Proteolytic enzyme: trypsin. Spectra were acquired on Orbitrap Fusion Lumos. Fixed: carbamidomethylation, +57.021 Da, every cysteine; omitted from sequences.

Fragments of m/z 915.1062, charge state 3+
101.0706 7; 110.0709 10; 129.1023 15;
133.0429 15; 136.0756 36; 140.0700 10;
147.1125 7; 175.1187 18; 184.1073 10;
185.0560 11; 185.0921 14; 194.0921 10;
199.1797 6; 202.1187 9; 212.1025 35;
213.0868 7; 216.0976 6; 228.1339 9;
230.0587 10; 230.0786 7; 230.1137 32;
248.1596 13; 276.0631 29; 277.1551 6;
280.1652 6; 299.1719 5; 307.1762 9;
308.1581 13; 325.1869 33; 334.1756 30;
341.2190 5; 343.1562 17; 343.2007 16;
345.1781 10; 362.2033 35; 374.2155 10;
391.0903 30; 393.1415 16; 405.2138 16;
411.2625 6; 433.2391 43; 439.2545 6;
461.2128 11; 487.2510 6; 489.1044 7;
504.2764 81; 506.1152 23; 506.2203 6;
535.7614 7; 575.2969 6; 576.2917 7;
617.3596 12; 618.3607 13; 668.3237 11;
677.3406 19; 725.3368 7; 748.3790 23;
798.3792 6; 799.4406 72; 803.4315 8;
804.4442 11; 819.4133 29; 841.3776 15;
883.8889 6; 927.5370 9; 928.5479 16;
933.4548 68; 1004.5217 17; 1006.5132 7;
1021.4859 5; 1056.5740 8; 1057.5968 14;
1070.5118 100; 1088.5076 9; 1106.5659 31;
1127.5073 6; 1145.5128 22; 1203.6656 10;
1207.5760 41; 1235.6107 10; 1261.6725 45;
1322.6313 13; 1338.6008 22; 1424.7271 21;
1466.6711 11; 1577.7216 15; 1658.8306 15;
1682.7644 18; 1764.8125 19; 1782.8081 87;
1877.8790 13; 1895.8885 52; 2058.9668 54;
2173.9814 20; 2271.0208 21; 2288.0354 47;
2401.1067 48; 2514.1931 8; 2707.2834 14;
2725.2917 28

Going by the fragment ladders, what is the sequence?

Precursor at m/z 915.1062 and 3+, hence neutral mass 2742.297 Da.

Take water plus a proton (19.018) as the start and read the y series from the C-terminus:
y1 175.1187: +156.1009 = R
y3 374.2155: +199.0968 = a gap consistent with A + Q
y5 576.2917: +202.0762 = a gap consistent with A + M, or D + S, or T + T
y6 677.3406: +101.0489 = T
y7 748.3790: +71.0384 = A
y8 819.4133: +71.0343 = A
y9 933.4548: +114.0415 = N
y10 1070.5118: +137.0570 = H
y11 1207.5760: +137.0642 = H
y12 1338.6008: +131.0248 = M
y13 1466.6711: +128.0703 = Q
y ion 1782.8081: +316.1370 = a gap consistent with C(+57.02) + R
y ion 1895.8885: +113.0804 = L/I
y ion 2058.9668: +163.0783 = Y
y ion 2173.9814: +115.0146 = D
y ion 2288.0354: +114.0540 = N
y ion 2401.1067: +113.0713 = L/I
y ion 2514.1931: +113.0864 = L/I
Whole peptide (MH+) minus the last y ion: 229.11 = a gap consistent with Q + T

The b ions, taken from the N-terminus, build up from a proton (1.007):
b2 230.1137: +229.1064 = a gap consistent with Q + T
b3 343.2007: +113.0870 = L/I

Reading, N- to C-terminus: <gap 229.1064>LLNDYL<gap 316.1370>QMHHNAAT<gap 202.0762><gap 199.0968>R (unresolved stretches are given as masses). Any L could be I.

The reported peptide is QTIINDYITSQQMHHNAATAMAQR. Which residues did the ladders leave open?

229.1064 Da is QT, whose residues add up to 229.106.
316.1370 Da is TSQ, whose residues add up to 316.138.
202.0762 Da is AM, whose residues add up to 202.078.
199.0968 Da is AQ, whose residues add up to 199.096.
Calculated mass 2742.297 Da; observed 2742.297 Da.

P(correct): 99%
Annotation: a1 = 101.0706; H immonium = 110.0709; Y immonium = 136.0756; y1 = 175.1187; a2 = 202.1187; b2-H2O = 212.1025; b2-NH3 = 213.0868; int. SQ = 216.0976; int. IN = 228.1339; int. ND = 230.0786; b2 = 230.1137; int. YI = 277.1551; b3-H2O = 325.1869; int. IIN = 341.2190; b3 = 343.2007; y3 = 374.2155; int. NDY = 393.1415; b4-NH3 = 439.2545; int. INDY = 506.2203; y10^2 = 535.7614; y5 = 576.2917; b6-NH3 = 668.3237; y6 = 677.3406; y13-NH3^2 = 725.3368; y7 = 748.3790; y8 = 819.4133; y15^2 = 841.3776; y9 = 933.4548; y10 = 1070.5118; y11 = 1207.5760; y12 = 1338.6008; y13 = 1466.6711; y14-NH3 = 1577.7216; y16-H2O = 1764.8125; y16 = 1782.8081; y17-H2O = 1877.8790; y17 = 1895.8885; y18 = 2058.9668; y19 = 2173.9814; y20-NH3 = 2271.0208; y20 = 2288.0354; y21 = 2401.1067; y22 = 2514.1931
Further peaks fit a co-eluting peptide: CDDDSETSNWIAANTK/2 at m/z 913.88, with y1 = 147.1125; y2 = 248.1596; b2 = 276.0631; y3 = 362.2033; b3 = 391.0903; y4 = 433.2391; y5 = 504.2764; b4 = 506.1152; y6 = 617.3596; y9 = 1004.5217